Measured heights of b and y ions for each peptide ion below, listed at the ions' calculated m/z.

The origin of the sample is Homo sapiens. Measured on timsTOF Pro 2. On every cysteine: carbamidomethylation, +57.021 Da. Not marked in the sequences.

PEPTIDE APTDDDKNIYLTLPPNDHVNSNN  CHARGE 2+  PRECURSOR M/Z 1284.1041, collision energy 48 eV
(615.226,64.0) [b6] (684.306,69.8) [y6] (743.321,100.0) [b7] (799.333,62.8) [y7] (857.364,23.3) [b8]
(1107.481,54.6) [y10] (1133.511,48.8) [b10] (1220.565,41.9) [y11] (1246.595,34.9) [b11] (1460.727,38.4) [b13]

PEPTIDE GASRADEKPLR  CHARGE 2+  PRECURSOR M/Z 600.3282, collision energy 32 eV
(443.236,64.5) [b5] (513.351,86.0) [y4] (558.263,78.5) [b6] (642.393,52.3) [y5] (687.306,100.0) [b7]
(757.420,53.3) [y6] (815.401,18.7) [b8] (828.457,68.2) [y7] (912.453,41.1) [b9]

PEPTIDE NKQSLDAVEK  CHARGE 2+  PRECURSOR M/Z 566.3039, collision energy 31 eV
(276.155,30.2) [y2] (371.204,38.5) [b3] (375.224,23.6) [y3] (446.261,49.4) [y4] (458.236,18.1) [b4]
(561.288,75.3) [y5] (674.372,24.2) [y6] (686.347,26.9) [b6] (757.384,56.1) [b7] (761.404,100.0) [y7]
(856.452,34.6) [b8] (889.463,90.1) [y8] (985.495,20.9) [b9] (1017.557,33.0) [y9]

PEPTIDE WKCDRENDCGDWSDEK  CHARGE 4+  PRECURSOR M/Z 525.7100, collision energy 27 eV
(276.155,17.3) [y2] (391.182,87.1) [y3] (475.212,53.2) [b3] (478.214,100.0) [y4] (495.217,52.5) [b7(2+)]
(552.730,15.1) [b8(2+)] (590.239,25.2) [b4] (632.745,61.1) [b9(2+)] (664.294,41.0) [y5] (718.770,66.9) [b11(2+)]
(779.321,30.9) [y6] (836.342,49.6) [y7] (875.383,52.5) [b6]

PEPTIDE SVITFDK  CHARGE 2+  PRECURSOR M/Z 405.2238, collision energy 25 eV
(262.140,87.9) [y2] (401.239,24.1) [b4] (409.208,16.6) [y3] (510.256,37.2) [y4] (623.340,100.0) [y5]

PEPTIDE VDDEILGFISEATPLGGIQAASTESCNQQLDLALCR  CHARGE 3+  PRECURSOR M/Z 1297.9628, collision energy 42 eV
(448.234,73.8) [y3] (519.271,100.0) [y4] (572.256,38.5) [b5] (632.355,40.0) [y5] (685.340,42.3) [b6]
(742.362,18.5) [b7] (747.382,25.4) [y6] (889.430,38.5) [b8] (968.946,56.2) [y17(2+)] (1002.514,41.5) [b9]
(1089.518,6.9) [y19(2+)] (1089.546,6.9) [b10] (1118.028,24.6) [y20(2+)] (1251.607,53.1) [y23(2+)] (1289.626,25.4) [b12]
(1302.131,42.3) [y24(2+)] (1337.650,39.2) [y25(2+)] (1390.674,16.1) [b13] (1445.687,45.4) [y27(2+)] (1502.229,7.7) [y28(2+)]
(1604.274,34.6) [y30(2+)]

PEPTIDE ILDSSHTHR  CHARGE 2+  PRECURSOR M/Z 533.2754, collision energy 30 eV
(312.178,87.5) [y2] (342.202,44.1) [b3] (413.226,45.6) [y3] (550.284,62.5) [y4] (637.316,72.8) [y5]
(653.325,7.4) [b6] (724.349,34.6) [y6] (754.373,52.2) [b7] (839.375,100.0) [y7] (952.460,79.4) [y8]

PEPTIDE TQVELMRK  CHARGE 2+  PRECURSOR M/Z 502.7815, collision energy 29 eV
(230.114,26.3) [b2] (303.214,3.4) [y2] (329.182,7.1) [b3] (434.254,10.8) [y3] (458.225,9.1) [b4]
(547.338,42.5) [y4] (571.309,12.3) [b5] (676.381,76.2) [y5] (702.349,13.0) [b6] (775.449,100.0) [y6]
(858.450,16.2) [b7] (903.508,19.2) [y7]

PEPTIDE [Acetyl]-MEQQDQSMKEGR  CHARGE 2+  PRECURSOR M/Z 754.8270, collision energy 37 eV
(303.101,69.6) [b2] (361.183,92.1) [y3] (431.159,40.2) [b3] (489.278,66.7) [y4] (559.218,67.6) [b4]
(620.318,19.6) [y5] (707.350,60.8) [y6] (802.304,49.0) [b6] (835.409,54.9) [y7] (889.336,47.1) [b7]
(950.436,45.1) [y8] (1078.495,100.0) [y9] (1206.553,38.2) [y10]

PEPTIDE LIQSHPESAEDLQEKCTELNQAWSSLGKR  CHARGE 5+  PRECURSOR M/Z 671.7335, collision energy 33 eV
(452.754,63.7) [y8(2+)] (516.783,48.9) [y9(2+)] (573.804,43.0) [y10(2+)] (630.346,51.9) [y11(2+)] (647.383,88.1) [y6]
(805.420,62.2) [b7] (833.463,100.0) [y7] (853.423,67.4) [b15(2+)] (889.454,58.5) [y15(2+)] (904.500,43.0) [y8]
(983.962,31.9) [b17(2+)] (1048.484,45.2) [b18(2+)] (1105.026,44.4) [b19(2+)] (1320.643,6.7) [b12]

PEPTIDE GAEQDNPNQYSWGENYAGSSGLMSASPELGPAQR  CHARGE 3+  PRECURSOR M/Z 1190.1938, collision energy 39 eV
(258.108,67.6) [b3] (434.238,74.1) [y8(2+)] (471.267,33.1) [y4] (477.754,95.0) [y9(2+)] (501.194,48.9) [b5]
(528.289,59.7) [y5] (615.237,89.9) [b6] (622.309,82.0) [y12(2+)] (641.373,95.0) [y6] (750.877,38.8) [y15(2+)]
(770.416,53.2) [y7] (822.904,31.7) [y17(2+)] (826.333,30.2) [b8] (858.423,45.3) [y18(2+)] (867.468,100.0) [y8]
(939.954,43.2) [y19(2+)] (954.391,48.2) [b9] (954.500,99.3) [y9] (996.976,54.7) [y20(2+)] (1025.537,40.3) [y10]
(1090.008,66.9) [y22(2+)] (1112.569,29.5) [y11] (1117.454,45.3) [b10] (1183.047,82.0) [y23(2+)] (1204.487,35.3) [b11]
(1226.563,38.8) [y24(2+)] (1243.610,25.9) [y12] (1308.095,30.9) [y25(2+)] (1372.125,52.5) [y26(2+)] (1390.566,15.1) [b12]
(1447.587,43.2) [b13] (1477.672,22.3) [y28(2+)] (1500.748,18.0) [y15] (1576.630,24.5) [b14] (1644.801,41.7) [y17]

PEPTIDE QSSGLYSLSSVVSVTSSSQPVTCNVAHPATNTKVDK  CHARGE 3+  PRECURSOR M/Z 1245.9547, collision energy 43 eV
(303.130,62.4) [b3] (636.299,35.3) [b6] (723.331,72.9) [b7] (805.441,34.1) [y7] (926.473,92.9) [y17(2+)]
(973.531,100.0) [y9] (1208.616,50.6) [b12] (1221.108,40.0) [y23(2+)] (1314.158,74.1) [y25(2+)]